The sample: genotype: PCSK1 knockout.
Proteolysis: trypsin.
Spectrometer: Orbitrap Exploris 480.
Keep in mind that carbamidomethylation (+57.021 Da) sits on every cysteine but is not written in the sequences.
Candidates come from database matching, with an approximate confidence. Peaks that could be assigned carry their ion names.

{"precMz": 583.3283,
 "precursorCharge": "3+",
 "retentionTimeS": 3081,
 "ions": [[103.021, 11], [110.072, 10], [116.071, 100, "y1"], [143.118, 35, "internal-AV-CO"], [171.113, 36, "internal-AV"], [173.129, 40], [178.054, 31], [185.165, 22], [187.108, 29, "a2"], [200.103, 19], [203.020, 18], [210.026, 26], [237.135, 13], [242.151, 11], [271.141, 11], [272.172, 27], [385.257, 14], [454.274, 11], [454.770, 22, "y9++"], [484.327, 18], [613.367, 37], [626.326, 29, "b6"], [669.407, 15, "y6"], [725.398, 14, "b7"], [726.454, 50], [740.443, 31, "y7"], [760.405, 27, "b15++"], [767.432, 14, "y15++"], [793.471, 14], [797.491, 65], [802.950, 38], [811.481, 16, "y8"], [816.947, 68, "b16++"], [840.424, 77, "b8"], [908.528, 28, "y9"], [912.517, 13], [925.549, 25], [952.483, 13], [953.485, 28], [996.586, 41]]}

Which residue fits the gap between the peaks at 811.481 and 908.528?
Between the peaks lies a gap of 97.047, matching proline (P), for which the residue mass is 97.053.

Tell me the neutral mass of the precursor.
The value is 1746.963 Da, the product of (m/z − 1.00728) and 3.

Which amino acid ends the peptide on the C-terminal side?
Proline (P)

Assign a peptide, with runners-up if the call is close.
DVSRPAVDPAANRLGLP
Confidence: almost certain, 99%
Runners-up: none

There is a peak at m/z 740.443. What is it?
What appears at m/z 740.443 is y7, namely the last 7 residues (ANRLGLP), charge 1+.

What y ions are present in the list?
y1, y6, y7, y8, y9 and y15.

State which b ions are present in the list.
b6, b7, b8, b15 and b16.